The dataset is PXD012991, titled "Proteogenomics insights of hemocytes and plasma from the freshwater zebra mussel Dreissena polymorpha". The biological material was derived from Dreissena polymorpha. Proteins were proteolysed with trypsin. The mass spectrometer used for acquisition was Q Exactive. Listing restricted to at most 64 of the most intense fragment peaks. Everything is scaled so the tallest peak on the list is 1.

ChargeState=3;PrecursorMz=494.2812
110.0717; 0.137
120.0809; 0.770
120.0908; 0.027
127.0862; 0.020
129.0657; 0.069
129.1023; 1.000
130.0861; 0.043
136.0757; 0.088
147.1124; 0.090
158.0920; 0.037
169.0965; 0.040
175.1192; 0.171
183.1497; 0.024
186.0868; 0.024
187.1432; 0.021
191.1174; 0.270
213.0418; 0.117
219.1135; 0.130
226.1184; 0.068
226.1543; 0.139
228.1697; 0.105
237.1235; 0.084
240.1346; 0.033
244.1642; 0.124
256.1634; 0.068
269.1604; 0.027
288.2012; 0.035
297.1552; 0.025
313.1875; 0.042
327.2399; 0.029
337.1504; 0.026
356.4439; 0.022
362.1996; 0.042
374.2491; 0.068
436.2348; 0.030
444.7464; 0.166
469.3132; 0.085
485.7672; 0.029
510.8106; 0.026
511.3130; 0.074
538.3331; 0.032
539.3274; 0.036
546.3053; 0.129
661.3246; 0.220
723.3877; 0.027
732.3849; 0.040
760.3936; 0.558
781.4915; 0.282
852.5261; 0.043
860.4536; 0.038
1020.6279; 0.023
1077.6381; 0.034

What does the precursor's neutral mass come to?
The neutral mass is 1479.822 Da, from (m/z − 1.00728) × 3.

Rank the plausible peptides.
FAGQGPAAPSKPKPK
Confidence in the match: 99%

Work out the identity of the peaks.
120.08 [imm F], 129.10 [y1-H2O], 130.09 [y1-NH3], 147.11 [y1], 191.12 [a2], 219.11 [b2], 226.12 [int GPA], 226.15 [y2-H2O], 240.13 [int PAA], 244.16 [y2], 297.16 [int GPAA], 313.19 [int PSK], 469.31 [y4], 510.81 [y10^2+], 538.33 [int PSKPK], 539.33 [y11^2+], 781.49 [y7], 852.53 [y8], 1020.63 [y10], 1077.64 [y11]

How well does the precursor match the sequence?
Calculation gives m/z 494.2805, hence an error of +1.3 ppm.

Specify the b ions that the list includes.
b2.

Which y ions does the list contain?
y1, y2, y4, y7, y8, y10 and y11.